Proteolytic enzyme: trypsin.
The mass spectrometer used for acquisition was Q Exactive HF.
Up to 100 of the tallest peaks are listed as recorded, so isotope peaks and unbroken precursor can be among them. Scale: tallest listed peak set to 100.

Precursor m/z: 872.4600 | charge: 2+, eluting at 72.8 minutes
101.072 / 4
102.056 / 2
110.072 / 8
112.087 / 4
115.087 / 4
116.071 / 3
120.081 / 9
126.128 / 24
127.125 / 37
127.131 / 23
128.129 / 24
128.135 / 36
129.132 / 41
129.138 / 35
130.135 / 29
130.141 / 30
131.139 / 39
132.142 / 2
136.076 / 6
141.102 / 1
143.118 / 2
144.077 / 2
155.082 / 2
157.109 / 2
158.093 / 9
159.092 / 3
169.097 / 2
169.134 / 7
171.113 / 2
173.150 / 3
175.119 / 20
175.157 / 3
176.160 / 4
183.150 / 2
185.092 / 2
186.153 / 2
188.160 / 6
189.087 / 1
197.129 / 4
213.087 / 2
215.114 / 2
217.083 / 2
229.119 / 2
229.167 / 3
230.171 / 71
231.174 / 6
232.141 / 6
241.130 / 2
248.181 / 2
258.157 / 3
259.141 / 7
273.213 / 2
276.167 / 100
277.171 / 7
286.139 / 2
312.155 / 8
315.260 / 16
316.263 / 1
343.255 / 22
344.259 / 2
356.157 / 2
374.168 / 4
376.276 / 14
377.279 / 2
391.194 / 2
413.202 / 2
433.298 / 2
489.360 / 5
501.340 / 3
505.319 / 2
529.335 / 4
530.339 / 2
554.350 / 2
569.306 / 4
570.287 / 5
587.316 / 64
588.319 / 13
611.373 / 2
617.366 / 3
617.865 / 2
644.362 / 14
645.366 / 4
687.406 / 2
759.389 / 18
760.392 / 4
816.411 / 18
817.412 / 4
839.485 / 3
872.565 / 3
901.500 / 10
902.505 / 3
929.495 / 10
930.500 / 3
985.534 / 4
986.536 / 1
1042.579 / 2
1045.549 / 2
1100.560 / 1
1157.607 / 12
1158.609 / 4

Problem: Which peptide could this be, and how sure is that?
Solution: (tmt)-LWDDGIIDPVDTR (prob. 99%)

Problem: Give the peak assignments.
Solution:
* 175.119 = y1
* 276.167 = y2
* 391.194 = y3
* 587.316 = y5
* 985.534 = y9
* 1100.560 = y10
* 343.255 = b1
* 529.335 = b2
* 644.362 = b3
* 759.389 = b4
* 816.411 = b5
* 929.495 = b6
* 1042.579 = b7
* 1157.607 = b8
* 157.109 = y1-H2O
* 158.093 = y1-NH3
* 258.157 = y2-H2O
* 259.141 = y2-NH3
* 374.168 = y3-NH3
* 569.306 = y5-H2O
* 570.287 = y5-NH3
* 315.260 = a1
* 501.340 = a2
* 901.500 = a6
* 143.118 = int. GI-CO
* 169.134 = int. PV-CO
* 171.113 = int. GI
* 185.092 = int. DP-CO
* 189.087 = int. DT-CO
* 197.129 = int. PV
* 213.087 = int. DP
* 217.083 = int. DT
* 229.119 = int. ID
* 286.139 = int. DGI
* 312.155 = int. DPV
* 413.202 = int. PVDT
* 112.087 = immonium R-NH3
* 159.092 = immonium W
* 230.171 = intact tag
* 126.128 = tag reporter
* 127.125 = tag reporter
* 127.131 = tag reporter
* 128.129 = tag reporter
* 128.135 = tag reporter
* 129.132 = tag reporter
* 129.138 = tag reporter
* 130.135 = tag reporter
* 130.141 = tag reporter
* 131.139 = tag reporter
* 132.142 = tag reporter isotope
* 231.174 = intact tag isotope
* 277.171 = y2 isotope
* 316.263 = a1 isotope
* 344.259 = b1 isotope
* 530.339 = b2 isotope
* 588.319 = y5 isotope
* 645.366 = b3 isotope
* 760.392 = b4 isotope
* 817.412 = b5 isotope
* 902.505 = a6 isotope
* 930.500 = b6 isotope
* 986.536 = y9 isotope
* 1158.609 = b8 isotope

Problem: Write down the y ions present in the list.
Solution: y1, y2, y3, y5, y9 and y10.

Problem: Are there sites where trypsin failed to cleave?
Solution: No.